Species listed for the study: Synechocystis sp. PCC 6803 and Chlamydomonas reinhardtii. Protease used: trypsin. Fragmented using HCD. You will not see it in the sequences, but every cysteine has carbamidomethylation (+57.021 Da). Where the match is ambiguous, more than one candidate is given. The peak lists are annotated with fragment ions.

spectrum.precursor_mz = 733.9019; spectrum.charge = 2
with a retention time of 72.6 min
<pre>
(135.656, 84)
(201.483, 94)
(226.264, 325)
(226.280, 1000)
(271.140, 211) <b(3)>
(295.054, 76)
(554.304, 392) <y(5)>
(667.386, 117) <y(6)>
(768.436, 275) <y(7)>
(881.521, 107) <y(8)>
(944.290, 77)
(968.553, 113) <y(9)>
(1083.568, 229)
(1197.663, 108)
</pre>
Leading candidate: AAQLDSITIPQGPR
Confidence in the match: very strong
Alternative assignments: nothing close
Modifications: none
Calculated mass: 1465.7889 Da
Precursor error: +0.2 ppm
Matched intensity: 38%
Bond coverage: 6 of 13
From protein: ABC transporter domain-containing protein (CHLRE_07g335400v5, A8JCJ9)
Organism: Chlamydomonas reinhardtii
Measured neutral mass: 1465.789 Da
Residues whose order the peaks leave open: A1-Q3, L4-D5, P10-R14